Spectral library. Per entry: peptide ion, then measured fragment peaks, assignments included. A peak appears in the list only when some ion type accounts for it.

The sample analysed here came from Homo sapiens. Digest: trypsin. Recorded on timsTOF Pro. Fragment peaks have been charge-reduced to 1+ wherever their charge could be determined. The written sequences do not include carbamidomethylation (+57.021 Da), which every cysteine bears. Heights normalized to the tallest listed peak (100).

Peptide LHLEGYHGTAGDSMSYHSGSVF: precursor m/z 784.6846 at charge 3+
-----
364.233: 40 (b3+)
540.265: 25 (b10++)
626.287: 31 (b12++)
633.305: 28 (y6+)
713.368: 29 (b6+)
850.425: 17 (b7+)
883.392: 17 (y8+)
1008.485: 65 (b9+)
1035.453: 28 (b20-H2O++)
1051.467: 18 (y20++)
1320.603: 29 (b13-H2O+)
2000.850: 37 (b19+)
2168.925: 78 (b21-H2O+)
2186.969: 100 (b21+)
-----
P(correct): 99%